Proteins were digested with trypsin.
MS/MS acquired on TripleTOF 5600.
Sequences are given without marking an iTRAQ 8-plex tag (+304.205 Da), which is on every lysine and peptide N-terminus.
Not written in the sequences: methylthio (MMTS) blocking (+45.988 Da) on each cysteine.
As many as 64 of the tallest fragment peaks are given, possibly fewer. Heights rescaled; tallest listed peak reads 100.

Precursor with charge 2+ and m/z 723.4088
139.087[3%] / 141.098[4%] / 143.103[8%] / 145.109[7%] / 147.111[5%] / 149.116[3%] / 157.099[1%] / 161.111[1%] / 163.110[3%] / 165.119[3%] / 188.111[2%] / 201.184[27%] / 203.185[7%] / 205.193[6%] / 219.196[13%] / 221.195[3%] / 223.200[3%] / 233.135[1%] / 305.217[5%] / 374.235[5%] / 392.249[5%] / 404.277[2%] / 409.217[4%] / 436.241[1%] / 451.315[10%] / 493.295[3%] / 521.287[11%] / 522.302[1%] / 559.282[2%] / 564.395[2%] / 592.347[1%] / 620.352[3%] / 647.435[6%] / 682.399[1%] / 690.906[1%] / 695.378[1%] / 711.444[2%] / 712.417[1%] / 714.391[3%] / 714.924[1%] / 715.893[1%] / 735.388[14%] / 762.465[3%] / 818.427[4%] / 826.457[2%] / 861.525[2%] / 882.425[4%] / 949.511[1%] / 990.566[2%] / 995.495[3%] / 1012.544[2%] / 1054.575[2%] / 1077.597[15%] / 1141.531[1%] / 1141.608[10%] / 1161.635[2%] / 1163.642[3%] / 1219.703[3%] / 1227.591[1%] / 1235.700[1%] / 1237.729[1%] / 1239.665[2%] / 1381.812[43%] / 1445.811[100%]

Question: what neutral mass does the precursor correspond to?
1444.803 Da, which is the difference m/z − 1.00728 multiplied by 2.

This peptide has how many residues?
Residue count: 7.

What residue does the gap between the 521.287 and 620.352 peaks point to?
Gap of 99.065 observed, consistent with residue mass 99.068 for valine (V).

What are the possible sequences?
SEVDM[Oxidation]LK (99%)

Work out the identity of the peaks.
1445.811 prec
735.388 b4
521.287 b2
451.315 y1
647.435 y3-CH4SO
392.249 b1
882.425 b5
714.391 prec-H2O 2+
620.352 b3
762.465 y4-CH4SO
995.495 b6
493.295 a2
711.444 y3
826.457 y4
1054.575 y6
564.395 y2

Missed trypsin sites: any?
No missed sites.

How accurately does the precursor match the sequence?
Theory gives m/z 723.4101; the error is then -1.8 ppm.

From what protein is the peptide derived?
Annexin A2 (ANXA2, P07355), residues 296 to 302 (not unique: other genes encoding it, 1).